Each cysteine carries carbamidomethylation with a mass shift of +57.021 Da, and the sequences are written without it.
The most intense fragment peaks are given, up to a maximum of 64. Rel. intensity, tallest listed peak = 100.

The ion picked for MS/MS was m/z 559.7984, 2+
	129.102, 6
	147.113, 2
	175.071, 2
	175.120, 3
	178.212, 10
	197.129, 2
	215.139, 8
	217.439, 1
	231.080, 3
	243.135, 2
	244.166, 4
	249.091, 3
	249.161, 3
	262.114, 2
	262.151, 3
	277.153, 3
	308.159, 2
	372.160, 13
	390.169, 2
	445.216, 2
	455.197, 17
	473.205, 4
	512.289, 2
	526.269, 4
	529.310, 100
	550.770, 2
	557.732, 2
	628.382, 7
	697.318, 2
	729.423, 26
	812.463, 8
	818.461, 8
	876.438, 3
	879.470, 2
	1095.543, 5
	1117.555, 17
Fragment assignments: 175.120 = y1 +R; 262.151 = y2 +S; 529.310 = y5 +PGI; 628.382 = y6 +V; 729.423 = y7 +T; 243.135 = b2 +EL; 390.169 = b3 +M(+15.99); 512.289 = y5-NH3; 812.463 = y8-CH4SO; 372.160 = b3-H2O; 473.205 = b4-H2O; 215.139 = a2; 197.129 = int. VP; 231.080 = int. M(+15.99)T-H2O; 249.091 = int. M(+15.99)T
Likeliest peptide: ELM(+15.99)TVPGISR, probability 99%
Modifications: oxidation on M3; Monoisotopic mass: 1117.5801 Da; Share of listed intensity explained: 66%; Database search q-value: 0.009; Source protein: GMP synthase (glutamine-hydrolyzing) (LOC113499351, A0A7E5W4L0); Location: 679-688; Observed mass: 1117.582 Da

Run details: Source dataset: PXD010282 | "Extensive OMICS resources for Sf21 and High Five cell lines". Species listed for the study: Spodoptera frugiperda and Trichoplusia ni. Conditions of this sample: strain: High Five; material: cells; extract: tryptic peptides, high pH reversed-phase prefractionated; method: MaxQuant Andromeda peak list, HCD FTMS. The digest was prepared with trypsin. Processing: isotope clusters collapsed and converted to charge 1; other peaks left as measured.